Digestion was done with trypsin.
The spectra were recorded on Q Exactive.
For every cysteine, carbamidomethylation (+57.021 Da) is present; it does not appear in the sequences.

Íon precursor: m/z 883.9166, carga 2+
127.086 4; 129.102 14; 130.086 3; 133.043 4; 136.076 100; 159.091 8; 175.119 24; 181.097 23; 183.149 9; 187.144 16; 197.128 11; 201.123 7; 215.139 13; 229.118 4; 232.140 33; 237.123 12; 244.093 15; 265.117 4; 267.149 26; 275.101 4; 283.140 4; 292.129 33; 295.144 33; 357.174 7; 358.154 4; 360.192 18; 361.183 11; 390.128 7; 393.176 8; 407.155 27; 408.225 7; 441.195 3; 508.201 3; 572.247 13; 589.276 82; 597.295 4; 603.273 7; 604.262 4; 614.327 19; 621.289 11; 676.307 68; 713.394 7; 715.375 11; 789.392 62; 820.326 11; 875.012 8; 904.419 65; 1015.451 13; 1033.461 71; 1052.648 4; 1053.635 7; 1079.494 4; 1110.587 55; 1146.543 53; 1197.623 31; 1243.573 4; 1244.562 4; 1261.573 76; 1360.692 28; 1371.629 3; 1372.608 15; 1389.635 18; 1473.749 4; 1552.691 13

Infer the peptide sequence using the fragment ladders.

The neutral mass of the precursor (m/z 883.9166, 2+) is 1765.819 Da.

The y-ion series, read from the C-terminus, with a start of 19.018 (water plus a proton):
y1 175.119: +156.101 = R
y2 232.140: +57.021 = G
y3 361.183: +129.043 = E
y5 589.276: +228.093 = a gap, perhaps D + L/I, or E + V, or M + P, or N + N
y6 676.307: +87.031 = S
y7 789.392: +113.085 = L/I
y8 904.419: +115.027 = D
y9 1033.461: +129.042 = E
y10 1146.543: +113.082 = L/I
y11 1261.573: +115.030 = D
y12 1389.635: +128.062 = Q
y13 1552.691: +163.056 = Y
What is left from the last y ion to MH+: 214.13 = a gap, perhaps L/I + T

From the N-terminus, the b series, with one proton (1.007) as its origin:
b2 215.139: +214.132 = a gap, perhaps L/I + T
b 621.289: +406.150 = unidentified residues

Result: <214.132>YQDLEDLS<228.093>EGR, incomplete where a mass is shown. Read L as L or I.

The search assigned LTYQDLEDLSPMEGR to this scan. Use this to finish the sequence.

- LT: calculated 214.132, observed 214.132
- PM: calculated 228.093, observed 228.093
Peptide mass: 1765.819 Da (calculated).

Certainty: 0.99
Interpreted peaks: imm Y = 136.076; y5 = 589.276; y11 = 1261.573; y9 = 1033.461; y6 = 676.307; y8 = 904.419; y7 = 789.392; y10 = 1146.543; int(YQ) = 292.129; y2 = 232.140; int(YQD) = 407.155; y1 = 175.119; b3-H2O = 360.192; y12 = 1389.635; a2 = 187.144; y12-NH3 = 1372.608; int(QD) = 244.093; y13 = 1552.691; b2 = 215.139; y9-H2O = 1015.451; y5-NH3 = 572.247; int(TY-CO) = 237.123; y3 = 361.183; b2-H2O = 197.128; b5 = 621.289; int(TYQ) = 393.176; int(QDL) = 357.174; b5-H2O = 603.273; int(LS) = 201.123; int(TY) = 265.117; int(DL) = 229.118; b5-NH3 = 604.262; y11-H2O = 1243.573; int(TYQD) = 508.201; y12-H2O = 1371.629